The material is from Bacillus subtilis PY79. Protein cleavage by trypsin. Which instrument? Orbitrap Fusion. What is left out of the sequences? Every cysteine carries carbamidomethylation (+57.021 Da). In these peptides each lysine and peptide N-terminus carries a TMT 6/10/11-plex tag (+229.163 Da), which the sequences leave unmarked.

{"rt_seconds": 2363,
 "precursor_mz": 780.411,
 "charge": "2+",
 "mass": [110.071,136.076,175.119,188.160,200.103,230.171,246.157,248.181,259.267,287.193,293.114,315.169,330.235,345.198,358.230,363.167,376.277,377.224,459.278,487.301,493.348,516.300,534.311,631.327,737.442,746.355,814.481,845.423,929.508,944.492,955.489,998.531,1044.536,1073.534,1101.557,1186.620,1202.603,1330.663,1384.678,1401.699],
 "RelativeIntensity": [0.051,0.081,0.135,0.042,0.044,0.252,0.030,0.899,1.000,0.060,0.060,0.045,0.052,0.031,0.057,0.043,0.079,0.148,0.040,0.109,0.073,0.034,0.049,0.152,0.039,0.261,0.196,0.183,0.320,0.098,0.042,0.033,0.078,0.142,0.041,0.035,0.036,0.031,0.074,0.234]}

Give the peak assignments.
- y8, 929.508
- b6, 746.355
- whole tag, 230.171
- y7, 814.481
- b7, 845.423
- b5, 631.327
- b9, 1073.534
- y1, 175.119
- y4, 487.301
- b8, 944.492
- y9, 1044.536
- b1, 287.193
- b2, 358.230
- a2, 330.235
- y10, 1101.557
- b3, 459.278
- y11, 1202.603
- b10, 1186.620
- b4, 516.300
- y2, 246.157

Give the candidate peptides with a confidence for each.
GATGDDVVELQAR (high, 99%)

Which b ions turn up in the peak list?
b1, b2, b3, b4, b5, b6, b7, b8, b9 and b10.

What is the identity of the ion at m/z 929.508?
Ion: y8. m/z: 929.508. Corresponds to the last 8 residues (DVVELQAR), charge 1+.

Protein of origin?
Spore cortex-lytic enzyme (sleB, P50739), residues 38 to 50.